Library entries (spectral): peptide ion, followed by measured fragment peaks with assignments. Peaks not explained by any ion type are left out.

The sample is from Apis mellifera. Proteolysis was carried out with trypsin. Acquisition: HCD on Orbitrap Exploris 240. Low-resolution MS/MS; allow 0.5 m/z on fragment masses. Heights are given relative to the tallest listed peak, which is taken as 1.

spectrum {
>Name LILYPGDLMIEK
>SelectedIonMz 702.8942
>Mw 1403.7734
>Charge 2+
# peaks
(129.23, 0.11) <y1-H2O>
(136.21, 0.26) <imm. Y>
(147.20, 0.11) <y1>
(199.32, 0.76) <a2>
(227.28, 1.00) <b2>
(340.37, 0.21) <b3>
(389.28, 0.10) <y3>
(451.80, 0.09) <y8(2+)>
(520.31, 0.09) <y4>
(633.42, 0.10) <y5>
(805.50, 0.09) <y7>
(902.59, 0.45) <y8>
(903.58, 0.21) <y8 M+1>
(1065.64, 0.10) <y9>
}
Conf.: 0.99

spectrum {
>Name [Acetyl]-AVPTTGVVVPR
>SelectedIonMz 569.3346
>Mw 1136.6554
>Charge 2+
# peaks
(175.22, 0.27) <y1>
(185.21, 0.28) <a2>
(213.14, 0.29) <b2>
(255.22, 0.22) <y2-NH3>
(272.27, 0.43) <y2>
(282.22, 0.31) <a3>
(371.26, 0.35) <y3>
(470.33, 0.59) <y4>
(626.44, 0.64) <y6>
(627.44, 0.27) <y6 M+1>
(727.50, 1.00) <y7>
(728.41, 0.31) <y7 M+1>
(749.49, 0.22) <b8-H2O>
(828.58, 0.69) <y8>
(829.54, 0.24) <y8 M+1>
(925.60, 0.88) <y9>
(926.57, 0.46) <y9 M+1>
}
Conf.: 0.99